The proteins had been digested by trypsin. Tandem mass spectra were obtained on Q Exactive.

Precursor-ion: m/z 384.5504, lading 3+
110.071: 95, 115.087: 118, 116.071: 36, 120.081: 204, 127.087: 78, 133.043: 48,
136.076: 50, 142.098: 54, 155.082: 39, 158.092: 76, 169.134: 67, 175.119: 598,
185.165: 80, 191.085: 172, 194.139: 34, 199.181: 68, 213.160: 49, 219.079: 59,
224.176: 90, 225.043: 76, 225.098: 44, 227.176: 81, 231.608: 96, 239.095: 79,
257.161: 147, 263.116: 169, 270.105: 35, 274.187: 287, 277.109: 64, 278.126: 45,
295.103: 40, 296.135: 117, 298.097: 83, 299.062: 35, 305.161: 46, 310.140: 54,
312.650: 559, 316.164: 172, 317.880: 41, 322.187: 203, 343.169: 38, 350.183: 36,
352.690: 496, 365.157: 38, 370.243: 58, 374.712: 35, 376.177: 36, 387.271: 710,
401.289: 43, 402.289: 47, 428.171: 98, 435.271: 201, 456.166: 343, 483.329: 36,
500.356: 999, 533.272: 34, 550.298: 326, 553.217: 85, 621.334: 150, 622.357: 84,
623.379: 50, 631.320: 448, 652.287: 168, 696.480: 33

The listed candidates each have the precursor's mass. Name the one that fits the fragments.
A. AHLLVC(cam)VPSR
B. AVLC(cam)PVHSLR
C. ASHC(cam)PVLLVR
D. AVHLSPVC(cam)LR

(C)
How many b and y ions match? 3 for A, 1 for B, 11 for C and 1 for D.

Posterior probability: 0.99
Fragment annotation:
- 110.071: imm(H)
- 133.043: imm(C(cam))
- 158.092: y1-NH3+
- 175.119: y1+
- 185.165: internal-VL-CO
- 194.139: y3++
- 199.181: internal-LL-CO
- 213.160: internal-VL
- 225.098: internal-SH
- 227.176: internal-LL
- 257.161: y2-NH3+
- 274.187: y2+
- 277.109: b5++
- 278.126: b3-H2O+
- 296.135: b3+
- 298.097: internal-HC(cam)
- 370.243: y3-NH3+
- 387.271: y3+
- 428.171: a4+
- 456.166: b4+
- 483.329: y4-NH3+
- 500.356: y4+
- 553.217: b5+
- 652.287: b6+
- 696.480: y6+